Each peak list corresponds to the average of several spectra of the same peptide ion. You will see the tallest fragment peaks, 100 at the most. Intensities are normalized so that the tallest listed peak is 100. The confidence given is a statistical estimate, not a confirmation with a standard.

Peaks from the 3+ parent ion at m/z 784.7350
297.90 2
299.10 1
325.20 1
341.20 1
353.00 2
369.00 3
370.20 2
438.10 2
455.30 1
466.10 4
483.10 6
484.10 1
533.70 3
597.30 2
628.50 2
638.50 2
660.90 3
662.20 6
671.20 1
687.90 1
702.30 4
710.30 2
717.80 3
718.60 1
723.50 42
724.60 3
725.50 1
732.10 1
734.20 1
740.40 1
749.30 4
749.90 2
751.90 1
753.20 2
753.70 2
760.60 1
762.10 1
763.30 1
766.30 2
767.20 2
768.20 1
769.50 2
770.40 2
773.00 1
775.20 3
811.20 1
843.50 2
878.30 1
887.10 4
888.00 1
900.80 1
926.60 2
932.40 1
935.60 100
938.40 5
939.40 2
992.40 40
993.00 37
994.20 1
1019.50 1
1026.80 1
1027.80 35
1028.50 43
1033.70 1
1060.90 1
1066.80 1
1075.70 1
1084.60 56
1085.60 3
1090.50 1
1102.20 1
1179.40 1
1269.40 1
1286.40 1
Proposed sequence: AILANPSTYEILKPEDFGMSR
Estimated probability: 99%
Modifications: none | Formula: C105H166N26O33S | Calculated monoisotopic mass: 2351.1831 Da | Protein's organism: Schizosaccharomyces pombe
What each peak is:
b4: 369.00
b5: 483.10
b5+i: 484.10
y9^2: 533.70
y5: 597.30
y12-H2O^2: 702.30
y19^3: 723.50
y15^2: 887.10
y16^2: 935.60
y8: 938.40
y8+i: 939.40
y17^2: 992.40
y18^2: 1027.80
y19^2: 1084.60

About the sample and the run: The sample is from Schizosaccharomyces pombe. Precursors were fragmented using CID. Fragment tolerance: 0.5 m/z.